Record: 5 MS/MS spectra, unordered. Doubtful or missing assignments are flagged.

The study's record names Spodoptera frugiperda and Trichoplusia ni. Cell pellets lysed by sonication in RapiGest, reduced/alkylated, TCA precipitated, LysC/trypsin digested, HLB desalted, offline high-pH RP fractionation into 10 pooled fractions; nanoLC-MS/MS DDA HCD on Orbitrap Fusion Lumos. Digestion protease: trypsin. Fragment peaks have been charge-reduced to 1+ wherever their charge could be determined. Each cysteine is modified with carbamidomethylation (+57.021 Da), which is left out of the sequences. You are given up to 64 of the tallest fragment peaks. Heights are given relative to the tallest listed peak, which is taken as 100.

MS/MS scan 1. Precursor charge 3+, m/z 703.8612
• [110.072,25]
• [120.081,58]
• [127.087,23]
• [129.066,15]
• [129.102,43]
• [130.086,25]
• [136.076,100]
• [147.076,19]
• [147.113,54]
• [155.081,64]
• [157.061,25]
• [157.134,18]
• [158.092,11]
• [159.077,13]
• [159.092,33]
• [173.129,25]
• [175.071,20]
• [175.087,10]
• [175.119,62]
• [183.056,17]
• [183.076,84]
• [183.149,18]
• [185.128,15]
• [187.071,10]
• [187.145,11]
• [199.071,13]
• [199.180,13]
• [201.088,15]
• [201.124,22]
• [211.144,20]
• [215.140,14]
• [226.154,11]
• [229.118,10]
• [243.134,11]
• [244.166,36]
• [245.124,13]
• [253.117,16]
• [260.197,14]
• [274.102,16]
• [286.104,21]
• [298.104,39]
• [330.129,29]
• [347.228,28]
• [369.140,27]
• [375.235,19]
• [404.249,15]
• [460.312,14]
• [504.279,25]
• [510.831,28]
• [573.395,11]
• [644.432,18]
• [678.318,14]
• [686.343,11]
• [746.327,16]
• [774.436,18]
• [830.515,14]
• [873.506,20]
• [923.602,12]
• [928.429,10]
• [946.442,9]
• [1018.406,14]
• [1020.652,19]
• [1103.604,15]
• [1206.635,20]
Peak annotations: none made
Top candidate: no reliable match

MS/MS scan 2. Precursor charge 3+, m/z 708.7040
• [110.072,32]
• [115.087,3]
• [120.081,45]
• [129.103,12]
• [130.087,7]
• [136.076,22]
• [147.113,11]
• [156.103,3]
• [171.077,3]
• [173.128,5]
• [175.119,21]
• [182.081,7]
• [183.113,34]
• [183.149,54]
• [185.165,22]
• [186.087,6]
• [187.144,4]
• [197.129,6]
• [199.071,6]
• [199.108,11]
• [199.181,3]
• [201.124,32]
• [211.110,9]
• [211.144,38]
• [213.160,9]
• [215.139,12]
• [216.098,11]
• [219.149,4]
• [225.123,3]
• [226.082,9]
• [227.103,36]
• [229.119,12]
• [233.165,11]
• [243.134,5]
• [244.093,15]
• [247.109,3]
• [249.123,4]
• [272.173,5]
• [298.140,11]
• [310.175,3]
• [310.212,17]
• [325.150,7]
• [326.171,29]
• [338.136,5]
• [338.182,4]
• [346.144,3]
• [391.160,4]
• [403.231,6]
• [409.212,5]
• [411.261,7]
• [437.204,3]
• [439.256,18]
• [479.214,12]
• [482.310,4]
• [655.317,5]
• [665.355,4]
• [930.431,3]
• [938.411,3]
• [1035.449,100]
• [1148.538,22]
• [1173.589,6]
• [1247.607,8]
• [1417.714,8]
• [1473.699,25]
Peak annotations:
y1 +K: 147.113
b3 +QFD: 391.160
y1-H2O: 129.103
y1-NH3: 130.087
y7-H2O^2: 437.204
imm. F: 120.081
Top candidate: QFDFILSLIREEIEPM(+15.99)K [0.35] or VPWRKYHDIPFIDFYK [0.10]
The evidence is split between these peptides.

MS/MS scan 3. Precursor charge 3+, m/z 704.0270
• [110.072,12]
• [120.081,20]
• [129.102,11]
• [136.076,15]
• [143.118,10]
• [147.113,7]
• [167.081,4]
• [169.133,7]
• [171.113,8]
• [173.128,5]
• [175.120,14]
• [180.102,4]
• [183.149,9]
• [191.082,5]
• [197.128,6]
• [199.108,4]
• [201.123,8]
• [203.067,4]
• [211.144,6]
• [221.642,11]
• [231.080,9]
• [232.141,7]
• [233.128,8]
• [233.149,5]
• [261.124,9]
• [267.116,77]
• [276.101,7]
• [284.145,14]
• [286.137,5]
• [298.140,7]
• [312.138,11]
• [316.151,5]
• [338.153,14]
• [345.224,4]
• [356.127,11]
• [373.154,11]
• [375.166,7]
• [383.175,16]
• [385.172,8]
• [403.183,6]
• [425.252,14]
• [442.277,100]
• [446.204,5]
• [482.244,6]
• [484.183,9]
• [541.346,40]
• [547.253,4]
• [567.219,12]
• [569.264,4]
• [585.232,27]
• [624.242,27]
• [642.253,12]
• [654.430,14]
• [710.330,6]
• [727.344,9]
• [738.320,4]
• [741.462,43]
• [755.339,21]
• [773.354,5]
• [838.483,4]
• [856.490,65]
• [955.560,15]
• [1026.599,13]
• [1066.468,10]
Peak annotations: none made
Top candidate: unidentified

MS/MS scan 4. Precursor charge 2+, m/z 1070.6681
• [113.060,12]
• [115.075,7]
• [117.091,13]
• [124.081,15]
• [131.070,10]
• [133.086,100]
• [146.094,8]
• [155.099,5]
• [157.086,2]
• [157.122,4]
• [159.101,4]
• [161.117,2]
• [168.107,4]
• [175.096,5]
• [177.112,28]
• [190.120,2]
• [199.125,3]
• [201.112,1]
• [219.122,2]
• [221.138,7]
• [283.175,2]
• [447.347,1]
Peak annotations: none made
Top candidate: unknown

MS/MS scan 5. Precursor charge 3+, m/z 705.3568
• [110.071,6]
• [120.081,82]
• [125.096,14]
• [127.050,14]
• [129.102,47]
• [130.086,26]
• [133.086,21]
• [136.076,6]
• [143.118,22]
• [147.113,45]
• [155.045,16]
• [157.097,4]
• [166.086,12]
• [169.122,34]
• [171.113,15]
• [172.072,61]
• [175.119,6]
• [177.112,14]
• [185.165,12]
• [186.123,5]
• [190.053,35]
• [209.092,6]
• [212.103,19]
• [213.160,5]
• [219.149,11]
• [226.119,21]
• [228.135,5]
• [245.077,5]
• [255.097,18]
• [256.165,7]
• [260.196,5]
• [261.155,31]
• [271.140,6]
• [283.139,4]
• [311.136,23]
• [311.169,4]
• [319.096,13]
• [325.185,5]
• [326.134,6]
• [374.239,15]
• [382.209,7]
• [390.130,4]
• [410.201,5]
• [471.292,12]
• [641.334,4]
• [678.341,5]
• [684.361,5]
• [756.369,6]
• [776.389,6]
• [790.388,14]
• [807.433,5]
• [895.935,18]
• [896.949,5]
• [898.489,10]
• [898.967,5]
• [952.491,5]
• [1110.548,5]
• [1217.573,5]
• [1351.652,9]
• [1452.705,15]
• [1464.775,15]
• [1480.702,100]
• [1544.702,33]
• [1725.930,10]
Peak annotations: none made
Top candidate: none found